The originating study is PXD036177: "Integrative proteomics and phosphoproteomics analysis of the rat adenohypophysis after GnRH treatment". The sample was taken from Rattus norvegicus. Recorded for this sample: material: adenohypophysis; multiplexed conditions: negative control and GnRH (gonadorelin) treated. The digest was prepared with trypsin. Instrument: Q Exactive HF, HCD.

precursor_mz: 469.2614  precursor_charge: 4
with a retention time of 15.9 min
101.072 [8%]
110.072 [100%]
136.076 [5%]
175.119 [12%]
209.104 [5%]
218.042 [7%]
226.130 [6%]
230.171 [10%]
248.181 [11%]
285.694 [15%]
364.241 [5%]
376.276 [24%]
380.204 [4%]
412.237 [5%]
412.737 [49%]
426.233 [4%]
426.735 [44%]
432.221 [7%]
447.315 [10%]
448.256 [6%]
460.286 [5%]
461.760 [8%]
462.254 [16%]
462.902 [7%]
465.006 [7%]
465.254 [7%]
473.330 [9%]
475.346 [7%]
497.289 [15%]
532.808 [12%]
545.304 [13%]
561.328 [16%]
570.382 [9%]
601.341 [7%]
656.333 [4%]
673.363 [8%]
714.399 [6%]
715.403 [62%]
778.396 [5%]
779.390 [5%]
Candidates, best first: {"[TMT6plex]-HRLEVEAHQLQER": "high, 99%"}
Modifications: a TMT 6/10/11-plex tag on the N-terminus
Chemical formula: C77[13C]4H133N26[15N]O24
Bond coverage: 6 of 12
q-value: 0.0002
Protein's organism: Rattus norvegicus
Observed mass: 1873.016 Da
Order taken from the database: H1-E6, Q11-E12
Peak labels: 175.119 is y1; 432.221 is y3; 545.304 is y4; 673.363 is y5; 497.289 is b6++; 532.808 is b7++; 601.341 is b8++; 656.333 is y5-NH3; 465.006 is prec-NH3++++; 101.072 is imm(Q); 110.072 is imm(H); 230.171 is intact tag; 465.254 is prec-NH3++++ 13C